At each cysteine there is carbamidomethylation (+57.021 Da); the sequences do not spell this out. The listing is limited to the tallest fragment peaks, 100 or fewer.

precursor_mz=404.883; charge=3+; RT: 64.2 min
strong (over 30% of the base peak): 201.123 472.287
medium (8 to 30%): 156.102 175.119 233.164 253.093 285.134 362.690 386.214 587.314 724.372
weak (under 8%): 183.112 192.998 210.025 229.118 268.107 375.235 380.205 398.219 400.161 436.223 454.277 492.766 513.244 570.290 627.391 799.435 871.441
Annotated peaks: 175.119: y1, 201.123: a2, 229.118: b2, 253.093: internal HD, 285.134: internal FH, 362.690: y6^2, 375.235: y3, 398.219: internal LFH, 400.161: internal FHD, 436.223: y7^2, 454.277: y4-H2O, 472.287: y4, 492.766: y8^2, 513.244: internal LFHD, 570.290: y5-NH3, 587.314: y5, 724.372: y6, 871.441: y7
Likeliest peptide: DILFHDPTVR
Est. probability: 0.99
Mods: none | Chemical formula: C55H85N15O16 | Calculated mass: 1211.6299 Da | Intensity explained: 83% | From protein: Biotinidase (LOC106570600, A0A1S3M651) | Location: 227-236 | Precursor neutral mass: 1211.627 Da | Peptide ends: one end was not made by the enzyme

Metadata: Origin (species): Salmo salar. Conditions of this sample: material: blood plasma. The protease used was trypsin. Analysis was carried out on Q Exactive.